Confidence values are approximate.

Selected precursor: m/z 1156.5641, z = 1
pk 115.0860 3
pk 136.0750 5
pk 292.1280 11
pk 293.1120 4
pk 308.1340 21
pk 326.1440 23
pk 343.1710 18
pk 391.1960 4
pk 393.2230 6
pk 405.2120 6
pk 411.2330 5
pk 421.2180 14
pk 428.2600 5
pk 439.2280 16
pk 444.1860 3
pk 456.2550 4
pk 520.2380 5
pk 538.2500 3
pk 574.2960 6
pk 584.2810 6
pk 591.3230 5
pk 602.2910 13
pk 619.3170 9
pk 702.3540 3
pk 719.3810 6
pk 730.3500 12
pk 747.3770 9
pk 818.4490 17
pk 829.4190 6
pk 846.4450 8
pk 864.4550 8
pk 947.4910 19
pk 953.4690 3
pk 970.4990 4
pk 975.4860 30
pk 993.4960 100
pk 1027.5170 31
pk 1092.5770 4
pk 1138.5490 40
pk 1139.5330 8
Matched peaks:
- immonium Y, 136.0750
- YQ internal, 292.1280
- y2-18, 293.1120
- b3, 343.1710
- YQV internal, 391.1960
- LYQ internal, 405.2120
- a4, 428.2600
- b4-17, 439.2280
- b4, 456.2550
- y4-18, 520.2380
- y4, 538.2500
- a5, 591.3230
- b5-17, 602.2910
- b5, 619.3170
- a6, 719.3810
- b6-17, 730.3500
- b6, 747.3770
- a7, 818.4490
- b7-17, 829.4190
- b7, 846.4450
- a8, 947.4910
- y7-17, 953.4690
- y7, 970.4990
- b8, 975.4860
- y8, 1027.5170
- prec-18, 1138.5490
- prec-17, 1139.5330
Proposed sequence: EGRLYQVEY (99%)
Modified residues: none
Chemical formula: C52H77N13O17
Monoisotopic mass: 1155.5560 Da
Error: +0.7 ppm
Share of listed intensity explained: 60%
Backbone bonds with an ion: 8 of 8
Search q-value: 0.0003
Neutral mass: 1155.557 Da

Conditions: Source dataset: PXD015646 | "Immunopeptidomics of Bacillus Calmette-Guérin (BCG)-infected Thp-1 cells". Conditions of this sample: organism: Homo sapiens infected with Mycobacterium bovis BCG; strain: THP-1; material: macrophage-like cells (PMA-differentiated); treatment: infection with BCG-GFP; extract: HLA class I-bound peptides (W6/32 immunoprecipitation); fraction: pooled odd HPLC fractions. No enzymatic digestion preceded the measurement of these peptides. Acquisition instrument: Orbitrap Fusion Lumos.